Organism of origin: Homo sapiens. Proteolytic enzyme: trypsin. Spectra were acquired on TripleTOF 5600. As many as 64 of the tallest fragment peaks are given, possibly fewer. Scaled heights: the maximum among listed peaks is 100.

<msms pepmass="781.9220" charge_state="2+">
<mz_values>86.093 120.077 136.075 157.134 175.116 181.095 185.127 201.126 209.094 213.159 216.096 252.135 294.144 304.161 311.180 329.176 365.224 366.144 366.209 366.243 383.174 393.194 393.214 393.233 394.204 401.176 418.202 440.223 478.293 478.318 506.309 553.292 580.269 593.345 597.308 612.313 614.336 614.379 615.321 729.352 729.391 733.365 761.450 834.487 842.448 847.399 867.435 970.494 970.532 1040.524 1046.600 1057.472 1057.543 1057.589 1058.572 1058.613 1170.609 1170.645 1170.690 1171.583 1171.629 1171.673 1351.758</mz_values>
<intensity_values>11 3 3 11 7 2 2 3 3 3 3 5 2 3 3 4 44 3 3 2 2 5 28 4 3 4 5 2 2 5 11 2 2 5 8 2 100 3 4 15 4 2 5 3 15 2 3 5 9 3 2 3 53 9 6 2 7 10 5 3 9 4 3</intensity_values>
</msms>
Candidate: (-17.03)-QPAIISQLDPVNER, near certain
PTMs: cyclisation to pyroglutamate on the N-terminus | Elemental formula: C68H111N19O23 | Monoisotopic mass: 1561.8100 Da | Mass error: +12.4 ppm | Cleavages seen: 10 of 13 | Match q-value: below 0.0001 | Species: Homo sapiens | Precursor neutral mass: 1561.829 Da | Order taken from the database: Q1-P2, A3-I4, P10-V11
Fragment assignments:
internal AI-28 157.134
y1 175.116
a2 181.095
internal AI 185.127
b2 209.094
internal SQ 216.096
a3 252.135
y2 304.161
b4 393.214
y3-17 401.176
y3 418.202
y5-17 597.308
y5 614.336
y6 729.352
b8 834.487
y7 842.448
y8 970.494
y9 1057.543
y10 1170.609